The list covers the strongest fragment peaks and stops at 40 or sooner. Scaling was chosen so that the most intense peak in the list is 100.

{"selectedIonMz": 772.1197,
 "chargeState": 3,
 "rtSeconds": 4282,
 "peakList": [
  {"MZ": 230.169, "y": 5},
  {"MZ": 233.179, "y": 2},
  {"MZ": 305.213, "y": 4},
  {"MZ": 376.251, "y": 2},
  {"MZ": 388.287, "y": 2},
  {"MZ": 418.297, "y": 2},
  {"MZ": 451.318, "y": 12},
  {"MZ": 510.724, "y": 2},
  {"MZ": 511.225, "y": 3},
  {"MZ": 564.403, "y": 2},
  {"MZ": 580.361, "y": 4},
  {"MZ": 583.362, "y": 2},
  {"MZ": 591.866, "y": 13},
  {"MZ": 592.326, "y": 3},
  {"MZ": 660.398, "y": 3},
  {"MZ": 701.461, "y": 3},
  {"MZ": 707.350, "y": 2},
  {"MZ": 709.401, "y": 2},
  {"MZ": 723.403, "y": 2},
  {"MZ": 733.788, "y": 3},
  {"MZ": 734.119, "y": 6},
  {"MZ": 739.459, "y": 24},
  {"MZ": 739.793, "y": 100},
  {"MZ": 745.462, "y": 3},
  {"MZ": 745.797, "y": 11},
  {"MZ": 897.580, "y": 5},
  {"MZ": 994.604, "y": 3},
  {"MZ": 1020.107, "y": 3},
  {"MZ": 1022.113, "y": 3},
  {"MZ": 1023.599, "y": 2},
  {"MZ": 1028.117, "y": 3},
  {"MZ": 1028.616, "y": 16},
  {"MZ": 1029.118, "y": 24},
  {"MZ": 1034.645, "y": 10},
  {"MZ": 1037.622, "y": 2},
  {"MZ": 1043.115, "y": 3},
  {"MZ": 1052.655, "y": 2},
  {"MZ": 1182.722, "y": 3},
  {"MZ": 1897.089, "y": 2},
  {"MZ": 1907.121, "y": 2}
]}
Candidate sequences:
  (+304.21)-LK(+304.21)S(+79.97)DERPVHIK(+304.21) (prob. 99%)
Chemical formula: C82[13C]21H176N21[15N]6O29P
Calculated mass: 2313.3392 Da
Precursor error: -0.8 ppm
Bonds covered: 6 of 10
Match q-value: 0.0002
Measured neutral mass: 2313.337 Da
Stretches of unproven order: K2-D4, E5-R6, P7-V8
Assigned peaks: 305.213 tag ion | 418.297 b1+ | 451.318 y1+ | 564.403 y2+ | 591.866 y7++ | 660.398 b6-H3PO4++ | 701.461 y3+ | 739.459 p-H3PO4+++ | 897.580 y5+ | 1034.645 b4-H3PO4+ | 1182.722 y7+

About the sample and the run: Sample details: fraction: 1. Digested with trypsin. Fragmentation | HCD.